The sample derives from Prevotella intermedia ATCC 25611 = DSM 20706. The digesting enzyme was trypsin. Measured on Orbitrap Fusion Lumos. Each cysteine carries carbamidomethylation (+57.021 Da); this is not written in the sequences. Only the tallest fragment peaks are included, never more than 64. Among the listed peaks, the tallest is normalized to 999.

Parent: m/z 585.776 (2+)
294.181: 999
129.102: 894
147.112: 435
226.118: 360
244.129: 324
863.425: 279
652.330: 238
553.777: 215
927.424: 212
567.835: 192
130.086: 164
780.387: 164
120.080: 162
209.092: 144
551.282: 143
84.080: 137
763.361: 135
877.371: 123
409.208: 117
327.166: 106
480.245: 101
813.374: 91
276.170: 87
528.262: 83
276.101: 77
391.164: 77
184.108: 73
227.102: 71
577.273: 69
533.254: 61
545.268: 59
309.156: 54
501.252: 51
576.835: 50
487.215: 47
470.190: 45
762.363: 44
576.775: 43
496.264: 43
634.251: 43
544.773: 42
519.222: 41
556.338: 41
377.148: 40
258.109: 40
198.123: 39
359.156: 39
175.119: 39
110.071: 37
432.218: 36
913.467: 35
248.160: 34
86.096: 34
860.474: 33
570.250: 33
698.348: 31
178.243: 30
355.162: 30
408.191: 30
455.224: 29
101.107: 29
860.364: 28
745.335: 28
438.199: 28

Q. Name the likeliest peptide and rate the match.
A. DKM[+15.9949]QTAADFK (prob. 99%)

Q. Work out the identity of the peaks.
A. 294.181 y2; 129.102 y1-18; 147.112 y1; 226.118 b2-18; 244.129 b2; 863.425 y8-64; 652.330 y6; 553.777 p-64^2; 927.424 y8; 130.086 y1-17; 780.387 y7; 120.080 Imm-F; 551.282 y5; 84.080 Imm-K-17; 763.361 y7-17; 877.371 b8; 409.208 y3; 327.166 b3-64; 480.245 y4; 813.374 b8-64; 276.170 y2-18; 528.262 y9^2; 276.101 internal M[+15.9949]Q; 391.164 b3; 227.102 b2-17; 576.775 p-18^2; 496.264 y9-64^2; 519.222 b4; 377.148 internal M[+15.9949]QT; 258.109 internal AAD; 359.156 internal TAAD; 698.348 b7-64; 455.224 b4-64; 101.107 Imm-K

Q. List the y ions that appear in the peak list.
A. y1, y2, y3, y4, y5, y6, y7, y8 and y9.

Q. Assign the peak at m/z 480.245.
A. m/z: 480.245 | Ion: y4 | Description: the last 4 residues (ADFK), charge 1+

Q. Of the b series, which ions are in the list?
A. b2, b3, b4 and b8.

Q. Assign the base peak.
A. m/z 294.181: y2, the last 2 residues (FK), charge 1+.